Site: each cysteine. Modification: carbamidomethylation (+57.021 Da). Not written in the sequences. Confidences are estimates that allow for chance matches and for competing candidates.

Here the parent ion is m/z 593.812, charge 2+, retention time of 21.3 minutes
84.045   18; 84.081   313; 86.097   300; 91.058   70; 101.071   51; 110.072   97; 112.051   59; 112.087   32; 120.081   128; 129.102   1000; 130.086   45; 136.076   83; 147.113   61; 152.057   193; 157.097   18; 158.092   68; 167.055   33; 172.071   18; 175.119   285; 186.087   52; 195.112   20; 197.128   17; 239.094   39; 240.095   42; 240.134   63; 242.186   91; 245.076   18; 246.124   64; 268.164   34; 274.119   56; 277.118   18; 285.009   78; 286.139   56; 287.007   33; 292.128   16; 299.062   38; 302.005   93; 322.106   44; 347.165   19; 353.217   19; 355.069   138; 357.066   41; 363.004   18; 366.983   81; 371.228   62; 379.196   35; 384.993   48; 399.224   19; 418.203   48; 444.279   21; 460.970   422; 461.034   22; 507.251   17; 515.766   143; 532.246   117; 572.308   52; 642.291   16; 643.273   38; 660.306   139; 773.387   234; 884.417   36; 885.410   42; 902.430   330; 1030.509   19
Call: [+43.0058]-IKELQNAGDR
Certainty: firm, 99%
Backbone bonds with an ion: 8 of 9
Protein's organism: Homo sapiens
Residues whose order the peaks leave open: G8-D9
Fragment assignments: E-H2O immonium 84.05, K-NH3 immonium 84.08, L/I immonium 86.10, Q immonium 101.07, R-NH3 immonium 112.09, a1 129.10, b1 157.10, y1-NH3 158.09, y1 175.12, int(NA) 186.09, b2-NH3 268.16, y3 347.17, int(KEL-H2O) 353.22, int(KEL) 371.23, y4 418.20, y9-NH3 2+ 507.25, y9 2+ 515.77, y5 532.25, y6-H2O 642.29, y6-NH3 643.27, y6 660.31, y7 773.39, y8-H2O 884.42, y8-NH3 885.41, y8 902.43

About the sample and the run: The sample was sourced from Homo sapiens. The sample: material: lung tissue; clinical group: lung squamous cell carcinoma tumor; method: label-free LC-MS/MS, Q Exactive, basic reversed-phase fractionation; fraction: bRPLC fraction 04. Cleavage enzyme: trypsin. The data were collected using HCD fragmentation.